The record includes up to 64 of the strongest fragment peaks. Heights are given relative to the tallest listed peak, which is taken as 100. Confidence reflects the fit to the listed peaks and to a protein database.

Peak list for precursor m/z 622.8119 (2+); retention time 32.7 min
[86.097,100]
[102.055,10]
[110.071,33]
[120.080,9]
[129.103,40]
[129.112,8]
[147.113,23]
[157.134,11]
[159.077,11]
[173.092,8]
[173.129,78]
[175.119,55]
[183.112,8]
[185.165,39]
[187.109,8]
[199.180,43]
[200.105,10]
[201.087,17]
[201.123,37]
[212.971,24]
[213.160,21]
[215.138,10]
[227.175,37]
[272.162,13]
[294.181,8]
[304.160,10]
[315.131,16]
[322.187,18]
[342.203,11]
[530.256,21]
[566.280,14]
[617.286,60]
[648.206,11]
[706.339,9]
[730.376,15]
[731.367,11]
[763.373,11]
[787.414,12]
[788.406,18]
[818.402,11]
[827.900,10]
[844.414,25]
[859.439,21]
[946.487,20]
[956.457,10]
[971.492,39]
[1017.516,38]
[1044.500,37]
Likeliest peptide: SIAENISPEER
Conf.: 99%
Runners-up: -
Monoisotopic mass: 1243.6044 Da; Precursor mass error: +3.9 ppm; Share of listed intensity explained: 47%; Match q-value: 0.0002; From protein: Gem nuclear organelle associated protein 4 (GEMIN4, A0AAA9T7H2); Residues: 1056-1066
Explained peaks: 86.10 = imm. L/I | 102.06 = imm. E | 129.11 = imm. R | 173.09 = int(AE-CO) | 173.13 = a2 | 175.12 = y1 | 183.11 = b2-H2O | 201.09 = int(AE) | 201.12 = b2 | 272.16 = b3 | 304.16 = y2 | 315.13 = int(AEN) | 530.26 = y4 | 617.29 = y5 | 730.38 = y6 | 844.41 = y7 | 1044.50 = y9

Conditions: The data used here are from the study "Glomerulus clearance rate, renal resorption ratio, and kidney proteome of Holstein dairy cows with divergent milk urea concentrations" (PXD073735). The sample was obtained from Bos taurus. Sample conditions: strain: German Holstein; material: kidney cortex and medulla; medium: total mixed ration, 15% crude protein. Protease for the digest: trypsin. What were the spectra measured on? Q Exactive HF.